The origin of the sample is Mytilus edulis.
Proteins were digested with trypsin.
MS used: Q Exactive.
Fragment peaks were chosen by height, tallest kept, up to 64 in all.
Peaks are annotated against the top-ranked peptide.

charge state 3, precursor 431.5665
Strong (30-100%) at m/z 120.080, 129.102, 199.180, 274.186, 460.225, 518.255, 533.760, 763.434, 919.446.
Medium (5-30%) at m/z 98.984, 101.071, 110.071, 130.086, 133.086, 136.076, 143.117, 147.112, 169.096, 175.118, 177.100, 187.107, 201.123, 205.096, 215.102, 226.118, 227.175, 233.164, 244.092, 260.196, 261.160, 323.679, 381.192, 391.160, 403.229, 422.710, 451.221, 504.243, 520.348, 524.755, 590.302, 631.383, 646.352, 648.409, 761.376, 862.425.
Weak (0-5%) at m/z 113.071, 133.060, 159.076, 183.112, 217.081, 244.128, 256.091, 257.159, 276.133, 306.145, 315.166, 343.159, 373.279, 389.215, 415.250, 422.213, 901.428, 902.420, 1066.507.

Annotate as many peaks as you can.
{"120.080": "immonium F", "159.076": "int(GT)", "175.118": "y1", "177.100": "int(FG-CO)", "199.180": "a2", "205.096": "int(FG)", "217.081": "int(TD)", "227.175": "b2", "233.164": "int(LF-CO)", "244.128": "int(DK)", "257.159": "y2-NH3", "261.160": "int(LF)", "274.186": "y2", "306.145": "int(FGT)", "315.166": "y5-NH3++", "323.679": "y5++", "381.192": "y6++", "403.229": "y3", "422.710": "y7-H2O++", "451.221": "y8-H2O++", "460.225": "y8++", "518.255": "y4", "524.755": "y9-H2O++", "533.760": "y9++", "590.302": "y10++", "646.352": "y5", "761.376": "y6", "862.425": "y7", "901.428": "y8-H2O", "902.420": "y8-NH3", "919.446": "y8", "1066.507": "y9"}

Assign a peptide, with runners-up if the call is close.
  LLFGTDKDEVR: 99%

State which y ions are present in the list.
y1, y2, y3, y4, y5, y6, y7, y8, y9 and y10.